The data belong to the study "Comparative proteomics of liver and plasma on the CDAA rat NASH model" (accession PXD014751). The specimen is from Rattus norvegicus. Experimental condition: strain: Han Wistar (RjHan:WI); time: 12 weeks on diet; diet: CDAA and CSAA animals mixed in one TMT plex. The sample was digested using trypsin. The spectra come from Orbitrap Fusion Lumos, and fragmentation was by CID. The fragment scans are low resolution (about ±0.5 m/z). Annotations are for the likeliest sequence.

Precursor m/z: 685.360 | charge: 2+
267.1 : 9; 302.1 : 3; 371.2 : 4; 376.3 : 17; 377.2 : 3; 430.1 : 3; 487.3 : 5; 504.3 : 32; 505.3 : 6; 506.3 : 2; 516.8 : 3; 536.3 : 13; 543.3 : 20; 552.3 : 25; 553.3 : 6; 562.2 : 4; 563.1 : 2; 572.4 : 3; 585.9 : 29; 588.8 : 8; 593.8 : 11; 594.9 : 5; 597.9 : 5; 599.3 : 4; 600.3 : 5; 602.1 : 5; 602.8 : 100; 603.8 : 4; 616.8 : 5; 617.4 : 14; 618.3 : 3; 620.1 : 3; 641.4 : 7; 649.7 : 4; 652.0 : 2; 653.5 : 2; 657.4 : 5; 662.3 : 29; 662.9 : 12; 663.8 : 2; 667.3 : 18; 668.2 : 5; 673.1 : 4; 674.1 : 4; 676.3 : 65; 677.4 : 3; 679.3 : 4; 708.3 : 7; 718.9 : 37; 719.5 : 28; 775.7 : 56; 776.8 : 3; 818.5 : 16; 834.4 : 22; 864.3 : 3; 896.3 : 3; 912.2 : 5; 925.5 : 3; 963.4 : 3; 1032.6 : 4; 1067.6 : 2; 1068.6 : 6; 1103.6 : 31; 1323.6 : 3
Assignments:
267.1  y2
536.3  y5
662.3  b4
676.3  prec-H2O++
708.3  y7
719.5  b5
834.4  b6
864.3  y9
1032.6  b8
1103.6  b9
Match: [TMT6plex]-LYGVGDPTATF
Assignment confidence: 0.99
Formula: C61[13C]4H97N12[15N]O19; Backbone bonds with an ion: 6 of 10; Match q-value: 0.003; Neutral mass: 1368.705 Da